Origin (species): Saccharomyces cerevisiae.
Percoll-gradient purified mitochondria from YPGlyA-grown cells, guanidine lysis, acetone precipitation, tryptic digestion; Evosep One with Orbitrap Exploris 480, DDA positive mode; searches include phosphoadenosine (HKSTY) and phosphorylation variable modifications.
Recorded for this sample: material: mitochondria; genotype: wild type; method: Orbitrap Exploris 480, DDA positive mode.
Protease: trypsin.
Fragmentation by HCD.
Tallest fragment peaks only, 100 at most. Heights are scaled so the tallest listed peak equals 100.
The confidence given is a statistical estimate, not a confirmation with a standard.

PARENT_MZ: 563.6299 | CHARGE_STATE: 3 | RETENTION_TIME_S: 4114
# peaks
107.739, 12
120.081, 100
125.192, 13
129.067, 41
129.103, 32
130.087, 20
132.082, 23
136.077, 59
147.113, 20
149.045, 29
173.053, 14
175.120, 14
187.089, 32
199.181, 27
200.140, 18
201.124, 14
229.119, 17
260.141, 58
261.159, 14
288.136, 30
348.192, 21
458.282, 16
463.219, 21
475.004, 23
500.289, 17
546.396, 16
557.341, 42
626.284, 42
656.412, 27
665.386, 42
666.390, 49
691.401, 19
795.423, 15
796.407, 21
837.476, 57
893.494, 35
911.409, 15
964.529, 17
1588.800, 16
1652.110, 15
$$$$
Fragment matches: 147.113 [y1], 261.159 [y3], 348.192 [y4], 463.219 [y5], 626.284 [y6], 911.409 [y9], 665.386 [b5], 893.494 [b7], 964.529 [b8], 129.103 [y1-H2O], 130.087 [y1-NH3], 120.081 [F immonium], 136.077 [Y immonium]
Candidates: {"RFITFLDAVYDSGGK": "99%"}
Modified residues: none
Elemental formula: C78H117N19O23
Calculated mass: 1687.8570 Da
Precursor mass error: +6.4 ppm
Explained intensity: 39%
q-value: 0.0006
Taxon: Saccharomyces cerevisiae
Measured neutral mass: 1687.868 Da
Order taken from the database: R1-F5